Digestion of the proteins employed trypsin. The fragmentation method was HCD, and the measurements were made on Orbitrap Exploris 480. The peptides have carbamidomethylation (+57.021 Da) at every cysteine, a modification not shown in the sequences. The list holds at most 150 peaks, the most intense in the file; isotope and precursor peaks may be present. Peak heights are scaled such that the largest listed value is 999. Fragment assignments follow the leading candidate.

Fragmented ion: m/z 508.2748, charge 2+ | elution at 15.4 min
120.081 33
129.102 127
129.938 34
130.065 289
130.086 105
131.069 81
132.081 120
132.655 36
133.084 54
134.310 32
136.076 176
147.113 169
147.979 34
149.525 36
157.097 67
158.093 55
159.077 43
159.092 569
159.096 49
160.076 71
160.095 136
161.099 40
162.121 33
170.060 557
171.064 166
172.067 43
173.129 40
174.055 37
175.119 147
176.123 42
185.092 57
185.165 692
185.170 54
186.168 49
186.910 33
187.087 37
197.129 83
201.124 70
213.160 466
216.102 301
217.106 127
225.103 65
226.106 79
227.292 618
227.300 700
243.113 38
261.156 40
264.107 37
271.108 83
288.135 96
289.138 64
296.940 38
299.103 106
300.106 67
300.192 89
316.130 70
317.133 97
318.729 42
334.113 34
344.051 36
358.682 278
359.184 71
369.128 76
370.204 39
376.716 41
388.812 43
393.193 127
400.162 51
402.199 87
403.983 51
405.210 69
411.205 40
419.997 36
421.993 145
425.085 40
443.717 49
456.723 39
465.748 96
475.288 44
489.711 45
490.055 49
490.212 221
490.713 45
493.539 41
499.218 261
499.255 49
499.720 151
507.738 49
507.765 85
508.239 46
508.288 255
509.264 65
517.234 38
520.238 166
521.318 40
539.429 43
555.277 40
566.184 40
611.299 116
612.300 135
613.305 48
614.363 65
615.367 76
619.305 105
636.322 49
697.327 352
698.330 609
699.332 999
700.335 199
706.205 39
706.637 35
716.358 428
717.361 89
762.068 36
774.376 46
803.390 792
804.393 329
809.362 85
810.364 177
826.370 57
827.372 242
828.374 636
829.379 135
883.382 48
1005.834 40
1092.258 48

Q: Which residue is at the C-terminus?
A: The residue is lysine (K).

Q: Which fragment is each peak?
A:
129.102 y1-H2O
130.086 y1-NH3
147.113 y1
185.165 a2
186.168 a2 isotope
213.160 b2
261.156 y2
300.192 b3
358.682 y7++
359.184 y7++ isotope
393.193 y8-H2O++
402.199 y8++
405.210 y4
520.238 y5
619.305 y6
699.332 y7-NH3
700.335 y7-NH3 isotope
716.358 y7
717.361 y7 isotope
803.390 y8
804.393 y8 isotope

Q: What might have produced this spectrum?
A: VLSPVDSGNK (prob. 0.99)

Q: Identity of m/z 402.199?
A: The peak at m/z 402.199 comes from y8++, that is, the last 8 residues (SPVDSGNK), charge 2+.

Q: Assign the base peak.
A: The signal at m/z 699.332 corresponds to y7-NH3, namely the last 7 residues (PVDSGNK), charge 1+ after loss of ammonia.

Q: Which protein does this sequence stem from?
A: Spectrin beta chain, erythrocytic (SPTB, P11277), residues 1224 to 1233.